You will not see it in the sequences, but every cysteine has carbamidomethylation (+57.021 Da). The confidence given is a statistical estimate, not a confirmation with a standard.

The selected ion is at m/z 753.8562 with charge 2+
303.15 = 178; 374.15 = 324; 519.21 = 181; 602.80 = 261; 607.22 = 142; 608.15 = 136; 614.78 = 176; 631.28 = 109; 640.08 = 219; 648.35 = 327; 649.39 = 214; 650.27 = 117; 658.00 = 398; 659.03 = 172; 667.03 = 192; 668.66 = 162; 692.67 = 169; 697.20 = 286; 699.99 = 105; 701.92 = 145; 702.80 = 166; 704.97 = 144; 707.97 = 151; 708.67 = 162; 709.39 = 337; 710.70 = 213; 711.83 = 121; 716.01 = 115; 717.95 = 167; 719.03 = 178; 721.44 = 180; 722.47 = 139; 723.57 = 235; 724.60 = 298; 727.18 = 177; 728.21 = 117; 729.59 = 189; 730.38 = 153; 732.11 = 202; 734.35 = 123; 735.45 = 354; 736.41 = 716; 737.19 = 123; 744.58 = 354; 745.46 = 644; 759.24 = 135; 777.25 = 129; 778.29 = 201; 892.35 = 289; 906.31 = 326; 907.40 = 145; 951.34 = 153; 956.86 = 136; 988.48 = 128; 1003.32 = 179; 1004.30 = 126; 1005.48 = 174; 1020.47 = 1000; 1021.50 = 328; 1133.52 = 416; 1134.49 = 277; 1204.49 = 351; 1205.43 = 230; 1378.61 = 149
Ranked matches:
#1 SSQALNEEESERK - 99%
PTMs: none | Chemical formula: C59H99N19O27 | Intensity explained: 37% | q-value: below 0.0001 | Source protein: Transmembrane protein 176B (Tmem176b, Q9R1Q6) | Organism: Mus musculus | Neutral mass: 1505.698 Da
Peak annotations:
303.15 = 178 "b3+ or y2+"; 374.15 = 324 "b4+"; 519.21 = 181 "y4+"; 602.80 = 261 "y10++"; 607.22 = 142 "?"; 608.15 = 136 "?"; 614.78 = 176 "?"; 631.28 = 109 "y5-NH3+"; 640.08 = 219 "?"; 648.35 = 327 "y5+"; 649.39 = 214 "?"; 650.27 = 117 "?"; 658.00 = 398 "y11-H2O++"; 659.03 = 172 "?"; 667.03 = 192 "y11++"; 668.66 = 162 "?"; 692.67 = 169 "?"; 697.20 = 286 "?"; 699.99 = 105 "?"; 701.92 = 145 "?"; 702.80 = 166 "?"; 704.97 = 144 "?"; 707.97 = 151 "?"; 708.67 = 162 "?"; 709.39 = 337 "?"; 710.70 = 213 "?"; 711.83 = 121 "?"; 716.01 = 115 "?"; 717.95 = 167 "?"; 719.03 = 178 "?"; 721.44 = 180 "?"; 722.47 = 139 "?"; 723.57 = 235 "?"; 724.60 = 298 "?"; 727.18 = 177 "?"; 728.21 = 117 "?"; 729.59 = 189 "?"; 730.38 = 153 "?"; 732.11 = 202 "?"; 734.35 = 123 "?"; 735.45 = 354 "?"; 736.41 = 716 "?"; 737.19 = 123 "?"; 744.58 = 354 "parent-H2O++"; 745.46 = 644 "?"; 759.24 = 135 "?"; 777.25 = 129 "y6+"; 778.29 = 201 "?"; 892.35 = 289 "?"; 906.31 = 326 "y7+"; 907.40 = 145 "y7+ isotope"; 951.34 = 153 "?"; 956.86 = 136 "?"; 988.48 = 128 "b9+"; 1003.32 = 179 "?"; 1004.30 = 126 "?"; 1005.48 = 174 "?"; 1020.47 = 1000 "y8+"; 1021.50 = 328 "y8+ isotope"; 1133.52 = 416 "y9+"; 1134.49 = 277 "y9+ isotope"; 1204.49 = 351 "y10+ or b11+"; 1205.43 = 230 "?"; 1378.61 = 149 "?"

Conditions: Organism of origin: Mus musculus. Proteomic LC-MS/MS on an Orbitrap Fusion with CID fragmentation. Conditions of this sample: material: pulmonary artery smooth muscle cells; genotype: BMPR2 mutant, PERK conditional knockout; treatment: hypoxia. The peptides come from proteins digested with trypsin. Instrument of acquisition: Orbitrap Fusion ETD. MS2 resolution: low (0.5 m/z tolerance).